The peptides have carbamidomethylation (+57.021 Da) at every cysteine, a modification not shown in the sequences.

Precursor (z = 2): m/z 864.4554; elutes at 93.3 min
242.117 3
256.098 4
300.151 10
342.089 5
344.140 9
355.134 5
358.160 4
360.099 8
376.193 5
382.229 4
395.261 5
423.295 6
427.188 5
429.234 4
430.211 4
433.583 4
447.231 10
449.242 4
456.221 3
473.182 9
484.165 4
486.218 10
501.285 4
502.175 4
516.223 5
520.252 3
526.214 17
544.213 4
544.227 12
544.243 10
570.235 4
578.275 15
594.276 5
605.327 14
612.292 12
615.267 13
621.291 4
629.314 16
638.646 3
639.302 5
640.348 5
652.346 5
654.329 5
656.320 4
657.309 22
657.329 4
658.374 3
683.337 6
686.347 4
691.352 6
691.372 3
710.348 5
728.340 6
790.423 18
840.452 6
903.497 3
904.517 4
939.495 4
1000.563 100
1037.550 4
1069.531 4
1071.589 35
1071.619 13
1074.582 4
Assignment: ALEDDLAPIVIMASNR - 0.99
Modified residues: none
Chemical formula: C74H126N20O25S
Theoretical neutral mass: 1726.8924 Da
Error: +2.2 ppm
Intensity explained: 54%
Cleavages seen: 9 of 15
Protein: RuvB-like helicase 2 (rvb2, O94692)
Protein positions: 309-324
Precursor neutral mass: 1726.896 Da
Residues the ladder does not order: A1-D5, S14-R16
Fragment matches: 358.160 internal-LED, 376.193 y3, 423.295 internal-PIVI, 430.211 y4-NH3, 447.231 y4, 526.214 b5-H2O, 544.227 b5, 578.275 y5, 629.314 a6, 639.302 b6-H2O, 657.309 b6, 691.352 y6, 710.348 b7-H2O, 728.340 b7, 790.423 y7, 903.497 y8, 1000.563 y9, 1037.550 b10, 1071.589 y10

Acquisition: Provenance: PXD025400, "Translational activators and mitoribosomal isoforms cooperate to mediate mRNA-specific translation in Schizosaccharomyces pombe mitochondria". Sample from Schizosaccharomyces pombe 927. Sample details: material: mitochondria; extract: anti-cMyc immunoprecipitate. The proteins had been digested by trypsin. Data acquired on timsTOF Pro.